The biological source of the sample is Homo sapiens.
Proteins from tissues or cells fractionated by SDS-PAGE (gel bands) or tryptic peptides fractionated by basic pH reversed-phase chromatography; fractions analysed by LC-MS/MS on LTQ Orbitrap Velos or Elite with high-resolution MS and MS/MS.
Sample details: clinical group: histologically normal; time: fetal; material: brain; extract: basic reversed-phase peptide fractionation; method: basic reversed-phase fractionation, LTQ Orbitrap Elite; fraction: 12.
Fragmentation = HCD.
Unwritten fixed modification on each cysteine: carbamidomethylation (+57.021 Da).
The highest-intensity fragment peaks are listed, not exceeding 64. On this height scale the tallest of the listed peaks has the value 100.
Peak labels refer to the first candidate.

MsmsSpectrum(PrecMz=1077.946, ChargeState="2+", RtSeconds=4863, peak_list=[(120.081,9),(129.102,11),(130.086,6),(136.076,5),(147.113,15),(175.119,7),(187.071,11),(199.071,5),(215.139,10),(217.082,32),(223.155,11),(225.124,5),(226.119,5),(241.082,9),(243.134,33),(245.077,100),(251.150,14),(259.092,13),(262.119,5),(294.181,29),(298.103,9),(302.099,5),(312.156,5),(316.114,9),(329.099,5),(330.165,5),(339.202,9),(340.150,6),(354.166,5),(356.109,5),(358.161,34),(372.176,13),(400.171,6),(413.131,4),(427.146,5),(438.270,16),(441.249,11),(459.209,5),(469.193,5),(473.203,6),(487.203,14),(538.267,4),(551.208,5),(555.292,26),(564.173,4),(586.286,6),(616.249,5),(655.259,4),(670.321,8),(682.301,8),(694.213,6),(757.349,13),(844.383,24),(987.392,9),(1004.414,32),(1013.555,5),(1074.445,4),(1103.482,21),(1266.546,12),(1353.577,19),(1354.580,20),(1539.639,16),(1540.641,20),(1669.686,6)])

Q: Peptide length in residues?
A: The peptide has 18 residues.

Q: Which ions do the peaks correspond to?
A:
ion	m/z
b2	245.077
b3	358.161
internal-EL	243.134
a2	217.082
y8	1004.414
y2	294.181
y4	555.292
y7	844.383
y9	1103.482
y13 iso1	1540.641
y11 iso1	1354.580
y11	1353.577
y13	1539.639
y1	147.113
b4	487.203
internal-EE	259.092
y6	757.349
internal-ELE	372.176
y10	1266.546
internal-EG	187.071
y1-H2O	129.102
y3	441.249
internal-EL-CO	215.139
imm(F)	120.081
internal-EE-H2O	241.082
internal-EEG-H2O	298.103
internal-EEG	316.114
y8-NH3	987.392
y5	670.321
y1-NH3	130.086
b3-H2O	340.150
imm(Y)	136.076
internal-ELE-H2O	354.166
b5	616.249
a3	330.165
b4-H2O	469.193
a4	459.209
internal-NF	262.119
internal-EL-H2O	225.124
y4-NH3	538.267
b6-H2O	655.259

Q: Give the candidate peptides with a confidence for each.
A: DELEEGESYVCSSDNFFK, almost certain

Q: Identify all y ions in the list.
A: y1, y2, y3, y4, y5, y6, y7, y8, y9, y10, y11 and y13.

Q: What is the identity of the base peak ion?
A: The ion observed at m/z 245.077 is b2. It represents the first 2 residues (DE), charge 1+.

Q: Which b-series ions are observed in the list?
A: b2, b3, b4 and b5.

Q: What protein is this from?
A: Neuronal migration protein doublecortin (DCX, O43602), residues 117 to 134.